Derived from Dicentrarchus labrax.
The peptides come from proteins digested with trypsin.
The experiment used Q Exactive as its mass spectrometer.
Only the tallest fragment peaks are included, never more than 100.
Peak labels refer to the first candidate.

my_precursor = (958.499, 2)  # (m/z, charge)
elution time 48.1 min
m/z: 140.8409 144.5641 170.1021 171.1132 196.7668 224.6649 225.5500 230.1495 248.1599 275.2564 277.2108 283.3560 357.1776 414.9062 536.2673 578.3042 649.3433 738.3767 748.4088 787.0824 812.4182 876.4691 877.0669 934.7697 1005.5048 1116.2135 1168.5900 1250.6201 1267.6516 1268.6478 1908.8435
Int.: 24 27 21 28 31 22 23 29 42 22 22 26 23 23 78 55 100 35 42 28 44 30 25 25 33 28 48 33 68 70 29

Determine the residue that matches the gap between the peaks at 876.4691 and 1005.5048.
The step is 129.0357; glutamate (E) has residue mass 129.0426 and matches it.

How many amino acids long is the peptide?
Peptide length = 18 residues.

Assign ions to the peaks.
- y2, 248.1599
- y5, 536.2673
- y7, 812.4182
- y10, 1168.5900
- y13++, 738.3767
- b2, 171.1132
- b6, 578.3042
- b7, 649.3433
- b8, 748.4088
- b9, 876.4691
- b10, 1005.5048
- b12, 1267.6516
- y2-H2O, 230.1495
- b12-NH3, 1250.6201
- VQE internal, 357.1776
- b12 13C, 1268.6478

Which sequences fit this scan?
{"VAVGNHAVQEVYLSSNTK": "99%"}

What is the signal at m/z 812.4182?
The annotation at m/z 812.4182 is y7, which stands for the last 7 residues (YLSSNTK), charge 1+.

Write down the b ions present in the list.
b2, b6, b7, b8, b9, b10 and b12.

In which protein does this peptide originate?
Phenazine biosynthesis like protein domain containing (LOC127351116, A0A8P4KPN2), residues 146 to 163.

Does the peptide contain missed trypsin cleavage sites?
No missed cleavages.